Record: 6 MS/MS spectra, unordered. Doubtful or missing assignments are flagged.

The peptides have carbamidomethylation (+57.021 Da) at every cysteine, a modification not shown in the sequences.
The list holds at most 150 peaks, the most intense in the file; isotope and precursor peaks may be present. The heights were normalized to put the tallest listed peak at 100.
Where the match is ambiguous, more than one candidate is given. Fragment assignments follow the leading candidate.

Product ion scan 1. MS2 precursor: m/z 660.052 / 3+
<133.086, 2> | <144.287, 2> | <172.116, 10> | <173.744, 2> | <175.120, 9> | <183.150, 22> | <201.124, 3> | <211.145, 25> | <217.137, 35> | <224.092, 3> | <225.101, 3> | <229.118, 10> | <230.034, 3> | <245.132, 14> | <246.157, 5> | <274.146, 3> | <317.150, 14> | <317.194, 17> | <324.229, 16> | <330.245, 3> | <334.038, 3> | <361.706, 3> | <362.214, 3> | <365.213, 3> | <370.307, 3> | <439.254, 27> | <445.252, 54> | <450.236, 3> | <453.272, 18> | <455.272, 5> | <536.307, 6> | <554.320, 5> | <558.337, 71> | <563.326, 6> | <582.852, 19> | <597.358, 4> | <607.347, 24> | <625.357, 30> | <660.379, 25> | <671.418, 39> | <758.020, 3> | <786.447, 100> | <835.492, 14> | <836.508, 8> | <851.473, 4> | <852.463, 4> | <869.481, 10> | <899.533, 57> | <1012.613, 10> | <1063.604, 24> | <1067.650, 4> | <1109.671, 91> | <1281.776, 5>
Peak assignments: y1 175.120; y2 246.157; y3 317.194; y4 445.252; y5 558.337; y6 671.418; y7 786.447; y8 899.533; y9 1012.613; y10 1109.671; b2 245.132; b4 455.272; b8 869.481; b8-H2O 851.473; a2 217.137; int. LP-CO 183.150; int. LD-CO 201.124; int. LP 211.145; int. LD 229.118; int. LPL 324.229; int. PLLD 439.254; int. PLLE 453.272; int. PLLET 554.320; int. PLLETA 625.357
Proposed peptides: {"MLPLLETAPLLDLLQAAR": 0.99}
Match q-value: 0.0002
Protein: Importin subunit beta-1 (LOC113493477, A0A7E5VG59)
Species: Trichoplusia ni

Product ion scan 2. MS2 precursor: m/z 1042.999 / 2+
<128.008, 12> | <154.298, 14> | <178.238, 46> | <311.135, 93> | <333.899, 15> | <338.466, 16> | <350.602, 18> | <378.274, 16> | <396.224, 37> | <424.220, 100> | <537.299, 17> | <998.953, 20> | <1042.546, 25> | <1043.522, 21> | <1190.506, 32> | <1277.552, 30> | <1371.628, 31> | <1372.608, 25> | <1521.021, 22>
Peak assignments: y10 1190.506; y11 1277.552; b3 311.135; b4 424.220; b5 537.299; a4 396.224
Proposed peptides: {"(pyro)-QQAIILGTSPDM(ox)IDNAENR": 0.90}
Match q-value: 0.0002

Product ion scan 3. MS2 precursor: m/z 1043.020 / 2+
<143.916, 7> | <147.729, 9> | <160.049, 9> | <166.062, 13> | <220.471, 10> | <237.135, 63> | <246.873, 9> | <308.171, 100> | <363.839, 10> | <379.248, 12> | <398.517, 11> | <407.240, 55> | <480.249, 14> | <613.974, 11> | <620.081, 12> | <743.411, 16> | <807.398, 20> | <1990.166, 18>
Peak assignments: y4 480.249; b2 237.135; b3 308.171; b4 407.240; y7-CH4SO 743.411; a4 379.248
Proposed peptides: {"VHAVVGVLGDDTDPMVSVM(ox)K": 0.90}
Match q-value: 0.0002

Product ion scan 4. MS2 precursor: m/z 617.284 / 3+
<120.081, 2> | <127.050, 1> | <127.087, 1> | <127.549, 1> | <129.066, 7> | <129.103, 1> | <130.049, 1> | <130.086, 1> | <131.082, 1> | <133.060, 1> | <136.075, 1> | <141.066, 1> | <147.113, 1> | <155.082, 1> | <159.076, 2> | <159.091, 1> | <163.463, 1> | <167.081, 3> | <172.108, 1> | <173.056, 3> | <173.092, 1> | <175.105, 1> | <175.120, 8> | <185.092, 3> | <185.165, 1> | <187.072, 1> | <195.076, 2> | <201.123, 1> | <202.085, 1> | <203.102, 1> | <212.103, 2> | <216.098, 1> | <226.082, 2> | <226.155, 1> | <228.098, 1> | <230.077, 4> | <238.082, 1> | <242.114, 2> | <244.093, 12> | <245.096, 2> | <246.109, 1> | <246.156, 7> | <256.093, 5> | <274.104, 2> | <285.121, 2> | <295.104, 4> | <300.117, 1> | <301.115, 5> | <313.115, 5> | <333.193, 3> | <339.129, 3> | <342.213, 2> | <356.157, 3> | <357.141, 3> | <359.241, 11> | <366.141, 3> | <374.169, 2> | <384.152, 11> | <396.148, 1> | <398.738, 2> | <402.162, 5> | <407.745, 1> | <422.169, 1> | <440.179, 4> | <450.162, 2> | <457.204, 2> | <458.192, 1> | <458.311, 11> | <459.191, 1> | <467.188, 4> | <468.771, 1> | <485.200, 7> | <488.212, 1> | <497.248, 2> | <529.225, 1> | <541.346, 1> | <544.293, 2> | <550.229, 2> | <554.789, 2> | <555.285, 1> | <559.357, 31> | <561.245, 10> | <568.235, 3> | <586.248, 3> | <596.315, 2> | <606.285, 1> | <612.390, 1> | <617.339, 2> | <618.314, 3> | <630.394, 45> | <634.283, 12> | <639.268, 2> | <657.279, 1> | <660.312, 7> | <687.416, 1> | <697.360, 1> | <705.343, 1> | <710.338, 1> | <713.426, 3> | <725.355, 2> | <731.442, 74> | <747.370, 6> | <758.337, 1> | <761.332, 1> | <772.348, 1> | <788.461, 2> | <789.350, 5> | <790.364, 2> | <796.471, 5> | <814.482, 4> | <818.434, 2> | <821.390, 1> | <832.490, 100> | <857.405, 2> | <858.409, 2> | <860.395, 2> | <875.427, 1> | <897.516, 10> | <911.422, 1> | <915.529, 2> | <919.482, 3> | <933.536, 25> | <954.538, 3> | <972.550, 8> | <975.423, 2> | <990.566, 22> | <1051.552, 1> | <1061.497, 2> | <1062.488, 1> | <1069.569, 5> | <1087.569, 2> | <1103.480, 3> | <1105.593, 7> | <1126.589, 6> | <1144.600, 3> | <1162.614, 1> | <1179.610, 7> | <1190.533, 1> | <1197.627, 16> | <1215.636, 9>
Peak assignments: y1 147.113; y2 333.193; y5 634.283; y6 747.370; y7 875.427; y9 1061.497; y10 1190.533; b5 561.245; b6 660.312; b7 789.350; b8 860.395; b9 975.423; b9²⁺ 488.212; b10 1103.480; y1-H2O 129.103; y1-NH3 130.086; y7-NH3 858.409; b5-CH4SO 497.248; b6-CH4SO 596.315; b7-CH4SO 725.355; b9-CH4SO 911.422; immonium W 159.091
Proposed peptides: {"RM(ox)GAEVEADQLGDEWK": 0.90}
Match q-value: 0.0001

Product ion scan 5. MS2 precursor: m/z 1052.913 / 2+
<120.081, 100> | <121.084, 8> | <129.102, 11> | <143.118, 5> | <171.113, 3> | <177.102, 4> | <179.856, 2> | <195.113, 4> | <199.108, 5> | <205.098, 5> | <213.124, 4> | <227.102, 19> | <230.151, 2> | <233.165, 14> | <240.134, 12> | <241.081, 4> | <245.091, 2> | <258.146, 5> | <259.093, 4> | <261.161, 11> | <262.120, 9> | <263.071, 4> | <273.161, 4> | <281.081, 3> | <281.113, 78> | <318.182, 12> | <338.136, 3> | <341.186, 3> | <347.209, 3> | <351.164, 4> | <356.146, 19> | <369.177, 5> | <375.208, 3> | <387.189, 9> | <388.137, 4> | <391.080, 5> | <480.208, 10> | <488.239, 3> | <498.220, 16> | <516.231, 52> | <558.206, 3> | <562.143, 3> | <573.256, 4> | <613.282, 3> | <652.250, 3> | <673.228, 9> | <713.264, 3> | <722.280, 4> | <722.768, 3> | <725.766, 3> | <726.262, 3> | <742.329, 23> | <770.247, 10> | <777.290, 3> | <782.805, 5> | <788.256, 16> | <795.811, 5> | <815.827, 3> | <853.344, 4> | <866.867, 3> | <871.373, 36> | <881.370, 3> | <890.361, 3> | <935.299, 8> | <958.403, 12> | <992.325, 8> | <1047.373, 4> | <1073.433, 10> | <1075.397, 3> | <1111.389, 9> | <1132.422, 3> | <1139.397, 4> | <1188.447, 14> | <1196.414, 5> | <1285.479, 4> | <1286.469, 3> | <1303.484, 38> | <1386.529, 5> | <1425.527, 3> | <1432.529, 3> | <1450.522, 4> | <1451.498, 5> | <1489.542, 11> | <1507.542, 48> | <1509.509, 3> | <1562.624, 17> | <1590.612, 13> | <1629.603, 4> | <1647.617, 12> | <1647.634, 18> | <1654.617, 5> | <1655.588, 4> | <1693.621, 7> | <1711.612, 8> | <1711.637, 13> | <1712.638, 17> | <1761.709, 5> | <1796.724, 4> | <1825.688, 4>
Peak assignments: y2 281.113; b2 258.146; b3 387.189; b4 516.231; b5 613.282; b6 742.329; b7 871.373; b8 958.403; b9 1073.433; b10 1188.447; b11 1303.484; b11²⁺ 652.250; b12 1450.522; b12²⁺ 725.766; b13 1507.542; b14 1654.617; b15 1711.637; b2-H2O 240.134; b3-H2O 369.177; b4-H2O 498.220; b11-H2O 1285.479; b12-CH4SO 1386.529; b13-H2O 1489.542; b14-CH4SO 1590.612; b15-CH4SO 1647.634; b15-H2O 1693.621; a2 230.151; a4 488.239; int. GL-CO 143.118; int. GL 171.113; int. GF-CO 177.102; int. EP-CO 199.108; int. GF 205.098; int. EP 227.102; int. LF-CO 233.165; int. EE-H2O 241.081; int. EE 259.093; int. LF 261.161; int. GFG 262.120; int. DM(ox) 263.071; int. FGL 318.182; int. EEP-H2O 338.136; int. EEP 356.146; int. EEE 388.137; int. PEESD 558.206; immonium F 120.081; immonium F+i 121.084; b12²⁺+i 726.262; b15+i 1712.638
Proposed peptides: {"KEEEPEESDDDM(ox)GFGLFD": 0.99}
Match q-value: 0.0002

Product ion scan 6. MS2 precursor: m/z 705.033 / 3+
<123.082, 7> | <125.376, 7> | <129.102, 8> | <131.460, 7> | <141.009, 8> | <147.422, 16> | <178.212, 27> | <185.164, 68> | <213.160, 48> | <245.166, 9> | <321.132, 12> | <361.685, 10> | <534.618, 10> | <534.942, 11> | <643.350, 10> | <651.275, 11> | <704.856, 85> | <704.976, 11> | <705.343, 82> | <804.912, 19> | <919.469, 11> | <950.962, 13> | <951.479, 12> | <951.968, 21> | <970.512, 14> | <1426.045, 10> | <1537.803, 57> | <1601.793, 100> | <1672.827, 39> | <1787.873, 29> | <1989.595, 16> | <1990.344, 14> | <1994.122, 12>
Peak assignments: y14 1601.793; y15 1672.827; y16 1787.873; y17²⁺ 950.962; b2 213.160; y1-H2O 129.102; a2 185.164
Proposed peptides: {"VLLDAPCSGLGQRPQLM(ox)NK": 0.60, "another sequence or form": 0.40}

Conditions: Organisms in this study: Spodoptera frugiperda and Trichoplusia ni. Peptides were generated by digestion with trypsin. Note that fragments of known charge are reported as if singly charged.